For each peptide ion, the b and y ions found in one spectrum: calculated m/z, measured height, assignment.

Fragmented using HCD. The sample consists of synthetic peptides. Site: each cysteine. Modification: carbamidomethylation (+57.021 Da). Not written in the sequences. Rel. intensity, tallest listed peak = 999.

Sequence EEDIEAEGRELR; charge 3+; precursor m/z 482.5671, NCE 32
[175.119,70] "y1";
[259.092,20] "b2";
[288.203,160] "y2";
[315.688,160] "y5^2";
[380.209,70] "y6^2";
[415.728,420] "y7^2";
[417.246,20] "y3";
[480.249,999] "y8^2";
[536.791,310] "y9^2";
[594.304,539] "y10^2";
[658.826,70] "y11^2"

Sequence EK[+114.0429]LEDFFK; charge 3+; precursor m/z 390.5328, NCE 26
[147.113,400] "y1";
[186.598,10] "b2^2";
[221.128,50] "y3^2";
[278.642,30] "y4^2";
[294.181,689] "y2";
[372.188,190] "b2";
[399.705,40] "y6^2";
[441.250,480] "y3";
[485.272,110] "b3";
[520.774,40] "y7^2";
[556.277,999] "y4";
[685.319,659] "y5";
[798.403,340] "y6"

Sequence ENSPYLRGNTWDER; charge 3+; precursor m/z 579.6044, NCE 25
[175.119,34] "y1";
[244.093,103] "b2";
[304.162,172] "y2";
[331.125,69] "b3";
[419.188,103] "y3";
[517.244,207] "y8^2";
[573.786,241] "y9^2";
[605.268,103] "y4";
[655.318,276] "y10^2";
[703.844,999] "y11^2";
[706.315,69] "y5";
[747.360,517] "y12^2";
[804.382,69] "y13^2"

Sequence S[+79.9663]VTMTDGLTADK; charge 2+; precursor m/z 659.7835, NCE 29
[147.113,310] "y1";
[262.140,180] "y2";
[267.074,90] "b2";
[333.177,170] "y3";
[368.122,180] "b3";
[434.225,250] "y4";
[547.309,40] "y5";
[604.330,350] "y6";
[719.357,320] "y7";
[820.405,999] "y8";
[951.445,440] "y9";
[1052.493,490] "y10"

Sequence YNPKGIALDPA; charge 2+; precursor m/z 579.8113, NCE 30
[187.108,999] "y2";
[278.114,110] "b2";
[302.135,120] "y3";
[441.258,10] "y9^2";
[560.283,20] "b5";
[673.367,70] "b6";
[744.404,40] "b7";
[857.488,40] "b8";
[881.509,110] "y9";
[972.515,310] "b9"

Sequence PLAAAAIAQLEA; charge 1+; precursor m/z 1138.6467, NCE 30
[211.144,60] "b2";
[282.181,290] "b3";
[332.182,20] "y3";
[353.218,450] "b4";
[424.255,729] "b5";
[460.240,20] "y4";
[495.293,999] "b6";
[531.277,10] "y5";
[608.377,559] "b7";
[679.414,260] "b8";
[807.472,230] "b9";
[920.556,80] "b10";
[1049.599,20] "b11"

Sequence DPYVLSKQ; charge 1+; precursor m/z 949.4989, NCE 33
[213.087,170] "b2";
[275.171,170] "y2";
[362.203,260] "y3";
[376.150,999] "b3";
[475.219,559] "b4";
[475.287,200] "y4";
[574.356,100] "y5";
[588.303,340] "b5";
[675.335,120] "b6";
[834.472,330] "y7"